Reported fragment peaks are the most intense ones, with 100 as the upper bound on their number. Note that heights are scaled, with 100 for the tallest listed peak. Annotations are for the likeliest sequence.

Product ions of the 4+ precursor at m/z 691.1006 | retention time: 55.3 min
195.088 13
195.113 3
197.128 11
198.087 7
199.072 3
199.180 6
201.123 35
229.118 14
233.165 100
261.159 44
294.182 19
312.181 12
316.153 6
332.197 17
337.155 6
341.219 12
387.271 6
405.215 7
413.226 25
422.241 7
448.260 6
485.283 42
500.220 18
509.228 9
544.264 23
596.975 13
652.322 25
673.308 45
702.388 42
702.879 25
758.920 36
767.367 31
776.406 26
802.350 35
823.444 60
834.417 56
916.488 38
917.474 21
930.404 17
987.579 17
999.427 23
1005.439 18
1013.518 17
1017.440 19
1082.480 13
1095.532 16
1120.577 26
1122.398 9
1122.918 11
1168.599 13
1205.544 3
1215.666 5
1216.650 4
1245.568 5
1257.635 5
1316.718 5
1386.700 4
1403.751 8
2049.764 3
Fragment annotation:
| m/z | ion |
|---|---|
| 1215.666 | y10 |
| 1316.718 | y11 |
| 1403.751 | y12 |
| 702.388 | y12^2 |
| 758.920 | y13^2 |
| 823.444 | y14^2 |
| 916.488 | y16^2 |
| 413.226 | b3 |
| 544.264 | b4 |
| 673.308 | b5 |
| 337.155 | b5^2 |
| 802.350 | b6 |
| 930.404 | b7 |
| 1017.440 | b8 |
| 509.228 | b8^2 |
| 1245.568 | b10 |
| 485.283 | y8-18^2 |
| 1386.700 | y12-17 |
| 999.427 | b8-18 |
| 500.220 | b8-18^2 |
| 201.123 | int LS |
| 229.118 | int VE |
Top hit: RQQMEEQSVELSTEVQSLNREIK - high, 99%
Modifications: none | Formula: C113H193N35O43S | Monoisotopic mass: 2760.3712 Da | Error: +0.7 ppm | Share of listed intensity explained: 45% | Bonds covered: 11 of 22 | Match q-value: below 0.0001

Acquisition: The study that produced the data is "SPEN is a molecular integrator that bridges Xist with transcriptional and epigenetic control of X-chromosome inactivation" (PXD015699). This sample is of Mus musculus origin. Recorded for this sample: material: nuclear extract; extract: GFP-trap immunoprecipitate. The peptides result from digestion with trypsin. Instrument used: Q Exactive HF-X. Fragmentation used: HCD.